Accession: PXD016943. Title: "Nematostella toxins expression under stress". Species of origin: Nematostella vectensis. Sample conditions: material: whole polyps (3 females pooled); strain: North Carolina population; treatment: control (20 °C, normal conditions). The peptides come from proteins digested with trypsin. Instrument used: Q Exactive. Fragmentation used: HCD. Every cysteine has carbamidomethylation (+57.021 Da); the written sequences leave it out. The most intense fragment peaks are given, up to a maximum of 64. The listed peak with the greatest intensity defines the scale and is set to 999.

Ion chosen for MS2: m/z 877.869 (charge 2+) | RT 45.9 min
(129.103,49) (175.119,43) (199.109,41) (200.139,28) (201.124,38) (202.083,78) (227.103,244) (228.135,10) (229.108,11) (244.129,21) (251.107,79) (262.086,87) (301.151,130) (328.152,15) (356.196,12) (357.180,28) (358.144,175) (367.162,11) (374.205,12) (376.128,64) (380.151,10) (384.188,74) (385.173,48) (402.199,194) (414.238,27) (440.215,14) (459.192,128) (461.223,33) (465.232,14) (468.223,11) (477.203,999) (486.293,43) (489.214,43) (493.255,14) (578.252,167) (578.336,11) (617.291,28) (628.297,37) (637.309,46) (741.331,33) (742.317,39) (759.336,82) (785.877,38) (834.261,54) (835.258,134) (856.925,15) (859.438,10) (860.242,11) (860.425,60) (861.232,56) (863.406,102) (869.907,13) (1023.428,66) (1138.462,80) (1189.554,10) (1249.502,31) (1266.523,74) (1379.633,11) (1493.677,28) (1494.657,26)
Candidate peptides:
1. TCNIQDCPEGSGNFR | very strong
Modified residues: only the fixed ones
Monoisotopic mass: 1753.7148 Da
Bonds covered: 9 of 14
Protein: PLAC domain-containing protein (NEMVEDRAFT_v1g99266, A7RZX8)
Species: Nematostella vectensis
Measured neutral mass: 1753.723 Da
Order taken from the database: T1-C2, P8-E9, G10-S11, G12-F14
Marked peaks: 863.406 (y8); 262.086 (b2); 1138.462 (y10); 1266.523 (y11); 1023.428 (y9); 376.128 (b3); 637.309 (y6); 175.119 (y1); 489.214 (b4); 461.223 (a4); 1249.502 (y11-NH3); 493.255 (y4)